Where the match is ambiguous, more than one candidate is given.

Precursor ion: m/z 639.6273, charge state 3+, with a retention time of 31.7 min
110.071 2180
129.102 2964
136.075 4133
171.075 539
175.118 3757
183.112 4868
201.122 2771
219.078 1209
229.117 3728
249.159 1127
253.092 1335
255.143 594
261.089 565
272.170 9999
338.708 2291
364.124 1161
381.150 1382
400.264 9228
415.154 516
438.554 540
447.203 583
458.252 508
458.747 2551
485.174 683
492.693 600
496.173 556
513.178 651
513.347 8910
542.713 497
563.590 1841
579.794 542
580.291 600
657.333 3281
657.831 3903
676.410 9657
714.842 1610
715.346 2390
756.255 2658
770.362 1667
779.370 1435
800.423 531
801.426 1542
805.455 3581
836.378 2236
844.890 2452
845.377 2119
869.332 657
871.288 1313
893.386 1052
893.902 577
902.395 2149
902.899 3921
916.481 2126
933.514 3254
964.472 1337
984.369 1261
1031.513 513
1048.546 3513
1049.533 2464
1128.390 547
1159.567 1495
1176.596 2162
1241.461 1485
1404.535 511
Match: LDMEDHQDQEYIKPR
Confidence: very strong
Modifications: none; Precursor mass error: -7.0 ppm; Intensity explained: 80%; Bonds covered: 14 of 14; Protein match: UBX domain-containing protein 2B (UBXN2B, Q14CS0); Neutral mass: 1915.860 Da
Peak identities: 110.071 immonium H | 136.075 immonium Y | 175.118 y(1) | 201.122 a(2) | 229.117 b(2) | 253.092 internal DH | 255.143 y(2)-NH3 | 261.089 internal ME | 272.170 y(2) | 338.708 y(5)++ | 381.150 internal DHQ | 400.264 y(3) | 458.252 y(7)-H2O++ | 458.747 y(7)-NH3++ | 492.693 b(8)++ | 496.173 internal DHQD | 513.347 y(4) | 563.590 y(13)+++ | 579.794 y(9)-H2O++ | 580.291 y(9)-NH3++ | 657.333 y(10)++ | 657.831 y(10)++ M+1 | 676.410 y(5) | 714.842 y(11)++ | 715.346 y(11)++ M+1 | 770.362 y(12)-H2O++ | 779.370 y(12)++ | 805.455 y(6) | 836.378 y(13)-NH3++ | 844.890 y(13)++ | 869.332 b(7) | 893.386 y(14)-H2O++ | 902.395 y(14)++ | 902.899 y(14)++ M+1 | 916.481 y(7)-NH3 | 933.514 y(7) | 984.369 b(8) | 1031.513 y(8)-NH3 | 1048.546 y(8) | 1159.567 y(9)-NH3 | 1176.596 y(9) | 1241.461 b(10) | 1404.535 b(11)

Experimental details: organism=Homo sapiens. How were the ions fragmented? By HCD.